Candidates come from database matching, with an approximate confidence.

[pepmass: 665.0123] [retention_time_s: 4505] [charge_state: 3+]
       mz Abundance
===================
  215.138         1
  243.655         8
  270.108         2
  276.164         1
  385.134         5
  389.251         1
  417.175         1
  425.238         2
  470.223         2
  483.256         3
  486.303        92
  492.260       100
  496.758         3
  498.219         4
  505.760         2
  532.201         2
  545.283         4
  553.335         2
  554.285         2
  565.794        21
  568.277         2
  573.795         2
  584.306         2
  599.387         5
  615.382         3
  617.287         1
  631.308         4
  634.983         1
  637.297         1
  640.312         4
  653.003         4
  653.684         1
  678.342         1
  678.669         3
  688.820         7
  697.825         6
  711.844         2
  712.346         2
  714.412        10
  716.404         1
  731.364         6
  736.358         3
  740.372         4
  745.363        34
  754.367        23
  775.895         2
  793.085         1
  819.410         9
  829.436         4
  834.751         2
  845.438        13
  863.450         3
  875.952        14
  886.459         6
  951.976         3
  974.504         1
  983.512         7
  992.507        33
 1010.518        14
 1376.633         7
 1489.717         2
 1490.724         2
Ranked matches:
#1 ELLSKYEFPGDDIPITR [0.99]
Modifications: none | Molecular formula: C91H141N21O29 | Monoisotopic mass: 1992.0204 Da | Precursor mass error: -2.7 ppm | Bond coverage: 13 of 16
Peak annotations:
- 492.260: y9^2
- 486.303: y4
- 745.363: b13-18^2
- 992.507: b8-18
- 754.367: b13^2
- 565.794: y10^2
- 1010.518: b8
- 875.952: y15^2
- 845.438: b7-18
- 714.412: y6
- 819.410: y14^2
- 243.655: y4^2
- 983.512: y9
- 1376.633: b12-18
- 688.820: b12-18^2
- 886.459: y8
- 697.825: b12^2
- 385.134: internal PGDD
- 599.387: y5
- 631.308: b11-18^2
- 498.219: internal PGDDI
- 640.312: b11^2
- 545.283: b9-18^2
- 829.436: y7
- 483.256: y9-18^2
- 863.450: b7
- 496.758: b8-18^2
- 1490.724: b13-18 M+1
- 712.346: y12^2 M+1
- 775.895: y13^2
- 1489.717: b13-18
- 573.795: b10-18^2
- 270.108: internal PGD
- 711.844: y12^2
- 584.306: y15^3
- 425.238: b4-18
- 554.285: b9^2
- 505.760: b8^2
- 553.335: b5-18
- 568.277: internal KYEF
- 389.251: y3
- 417.175: internal FPGD
- 215.138: a2
- 276.164: y2

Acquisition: Proteolysis: trypsin. Data were collected with CID fragmentation on LTQ Orbitrap Velos.